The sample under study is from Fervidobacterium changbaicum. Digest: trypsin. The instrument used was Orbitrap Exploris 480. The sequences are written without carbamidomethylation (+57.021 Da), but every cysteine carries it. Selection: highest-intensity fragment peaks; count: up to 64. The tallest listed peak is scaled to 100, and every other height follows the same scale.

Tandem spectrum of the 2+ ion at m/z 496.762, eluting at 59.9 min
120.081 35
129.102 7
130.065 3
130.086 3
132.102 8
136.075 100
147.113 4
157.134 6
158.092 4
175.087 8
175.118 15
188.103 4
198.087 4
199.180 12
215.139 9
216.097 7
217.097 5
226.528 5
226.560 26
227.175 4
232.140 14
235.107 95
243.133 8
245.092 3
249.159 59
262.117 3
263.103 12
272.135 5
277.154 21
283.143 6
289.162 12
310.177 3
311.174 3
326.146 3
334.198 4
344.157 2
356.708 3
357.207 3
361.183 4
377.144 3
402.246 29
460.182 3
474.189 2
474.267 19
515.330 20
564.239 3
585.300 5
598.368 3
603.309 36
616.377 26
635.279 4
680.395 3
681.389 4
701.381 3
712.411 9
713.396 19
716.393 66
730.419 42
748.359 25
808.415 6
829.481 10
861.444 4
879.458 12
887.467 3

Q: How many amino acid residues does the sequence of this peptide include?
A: The peptide has 8 residues.

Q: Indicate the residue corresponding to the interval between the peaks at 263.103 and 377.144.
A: The observed gap, 114.041, agrees with the residue mass of asparagine (N), 114.043.

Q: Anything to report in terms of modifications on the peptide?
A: Negative.

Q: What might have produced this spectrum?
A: DFNTLINR, probability 99%

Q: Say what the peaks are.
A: 120.081 imm. F, 158.092 y1-NH3, 175.118 y1, 235.107 a2, 245.092 b2-H2O, 263.103 b2, 272.135 y2-NH3, 289.162 y2, 356.708 y6-H2O 2+, 377.144 b3, 402.246 y3, 460.182 b4-H2O, 515.330 y4, 598.368 y5-H2O, 616.377 y5, 712.411 y6-H2O, 713.396 y6-NH3, 730.419 y6

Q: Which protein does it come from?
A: Peptide ABC transporter substrate-binding protein (CBS1_06675, A0ABX5QSF3), residues 444 to 451.

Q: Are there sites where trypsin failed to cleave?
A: No.